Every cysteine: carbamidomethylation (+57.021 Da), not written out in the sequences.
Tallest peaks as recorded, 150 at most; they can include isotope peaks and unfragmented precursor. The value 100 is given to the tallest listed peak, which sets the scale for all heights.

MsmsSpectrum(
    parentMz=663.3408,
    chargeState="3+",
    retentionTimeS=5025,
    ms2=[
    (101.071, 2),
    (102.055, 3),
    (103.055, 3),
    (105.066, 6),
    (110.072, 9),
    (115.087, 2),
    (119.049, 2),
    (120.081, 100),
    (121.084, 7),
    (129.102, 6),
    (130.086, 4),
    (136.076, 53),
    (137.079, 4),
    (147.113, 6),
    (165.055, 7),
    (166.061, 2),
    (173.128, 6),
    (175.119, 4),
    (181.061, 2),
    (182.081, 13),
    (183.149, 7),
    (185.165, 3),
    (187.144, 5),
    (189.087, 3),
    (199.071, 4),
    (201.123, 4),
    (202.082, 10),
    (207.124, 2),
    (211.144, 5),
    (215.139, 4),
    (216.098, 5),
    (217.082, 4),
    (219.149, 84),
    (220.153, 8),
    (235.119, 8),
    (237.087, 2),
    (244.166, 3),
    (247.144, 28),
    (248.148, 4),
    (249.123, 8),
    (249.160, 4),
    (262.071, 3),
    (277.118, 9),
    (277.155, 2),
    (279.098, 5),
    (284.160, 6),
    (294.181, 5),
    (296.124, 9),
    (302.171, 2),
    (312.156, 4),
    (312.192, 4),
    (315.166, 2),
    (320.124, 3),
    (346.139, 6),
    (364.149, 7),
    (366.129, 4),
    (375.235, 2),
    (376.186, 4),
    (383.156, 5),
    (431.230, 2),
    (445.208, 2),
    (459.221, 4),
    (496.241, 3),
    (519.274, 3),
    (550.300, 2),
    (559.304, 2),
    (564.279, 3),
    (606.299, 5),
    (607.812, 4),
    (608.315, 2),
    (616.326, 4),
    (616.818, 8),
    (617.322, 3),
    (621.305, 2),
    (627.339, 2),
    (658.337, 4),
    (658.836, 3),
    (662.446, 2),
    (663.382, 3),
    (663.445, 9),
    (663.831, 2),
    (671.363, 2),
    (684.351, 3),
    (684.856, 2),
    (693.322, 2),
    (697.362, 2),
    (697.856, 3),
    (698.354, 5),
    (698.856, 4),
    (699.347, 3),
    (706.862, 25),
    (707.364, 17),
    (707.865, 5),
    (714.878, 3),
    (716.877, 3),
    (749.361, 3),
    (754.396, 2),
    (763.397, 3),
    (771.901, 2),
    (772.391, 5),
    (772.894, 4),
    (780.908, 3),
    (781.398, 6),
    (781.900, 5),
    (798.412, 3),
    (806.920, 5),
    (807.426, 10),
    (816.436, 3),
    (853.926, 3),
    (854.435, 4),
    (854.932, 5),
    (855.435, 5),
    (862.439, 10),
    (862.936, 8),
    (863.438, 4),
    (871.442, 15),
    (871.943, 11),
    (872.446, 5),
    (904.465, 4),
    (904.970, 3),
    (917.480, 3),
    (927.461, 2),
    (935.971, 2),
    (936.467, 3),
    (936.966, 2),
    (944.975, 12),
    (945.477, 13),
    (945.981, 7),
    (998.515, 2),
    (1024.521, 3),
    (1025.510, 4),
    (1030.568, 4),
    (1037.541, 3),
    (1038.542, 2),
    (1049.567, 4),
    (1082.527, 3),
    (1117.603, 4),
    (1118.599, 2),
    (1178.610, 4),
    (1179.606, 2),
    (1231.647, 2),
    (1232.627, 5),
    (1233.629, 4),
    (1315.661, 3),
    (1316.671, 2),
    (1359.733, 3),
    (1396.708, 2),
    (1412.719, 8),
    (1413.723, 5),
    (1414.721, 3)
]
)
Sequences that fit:
- VFQ[Deamidated]SLPHENKPLTLSNY [confident]
PTMs: deamidation on Q3; Molecular formula: C91H138N22O28; Explained intensity: 72%; Bonds covered: 13 of 16; Taxon: Homo sapiens
Matched peaks:
102.055,E immonium
110.072,H immonium
120.081,F immonium
121.084,F immonium isotope
136.076,Y immonium
137.079,Y immonium isotope
173.128,int(SL-CO)
182.081,y(1)
183.149,int(LP-CO)
187.144,int(LT-CO)
189.087,int(Q[Deamidated]S-CO)
199.071,int(Q[Deamidated]S-H2O)
201.123,int(SL)
202.082,int(SN)
207.124,int(PH-CO)
211.144,int(LP)
215.139,int(LT)
217.082,int(Q[Deamidated]S)
219.149,a(2)
220.153,a(2) isotope
235.119,int(PH)
247.144,b(2)
248.148,b(2) isotope
249.123,int(FQ[Deamidated]-CO)
277.118,int(FQ[Deamidated])
279.098,y(2)-NH3
284.160,int(TLS-H2O)
294.181,int(PLT-H2O)
296.124,y(2)
302.171,int(TLS)
312.192,int(PLT)
315.166,int(LSN)
346.139,int(FQ[Deamidated]S-H2O)
364.149,int(FQ[Deamidated]S)
366.129,y(3)-NH3
376.186,b(3)
383.156,y(3)
445.208,b(4)-H2O
496.241,y(4)
606.299,int(PHENK)
658.337,y(11)^2+
658.836,y(11)^2+ isotope
697.856,y(12)-H2O^2+
698.354,y(12)-NH3^2+
698.856,y(12)-NH3^2+ isotope
706.862,y(12)^2+
707.364,y(12)^2+ isotope
707.865,y(12)^2+ 2nd isotope
754.396,y(13)-H2O^2+
763.397,y(13)^2+
798.412,y(14)-NH3^2+
806.920,y(14)^2+
807.426,y(7)
862.439,y(15)-H2O^2+
862.936,y(15)-H2O^2+ isotope
863.438,y(15)-H2O^2+ 2nd isotope
871.442,y(15)^2+
871.943,y(15)^2+ isotope
872.446,y(15)^2+ 2nd isotope
935.971,y(16)-H2O^2+
936.467,y(16)-H2O^2+ isotope
936.966,y(16)-H2O^2+ 2nd isotope
944.975,y(16)^2+
945.477,y(16)^2+ isotope
945.981,y(16)^2+ 2nd isotope
1049.567,y(9)
1178.610,y(10)
1179.606,y(10) isotope
1315.661,y(11)
1316.671,y(11) isotope
1412.719,y(12)
1413.723,y(12) isotope
1414.721,y(12) 2nd isotope

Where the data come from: The biological source of the sample is Homo sapiens. Conditions of this sample: material: saliva; clinical group: healthy; fraction: 3. Fragment ions were generated by HCD.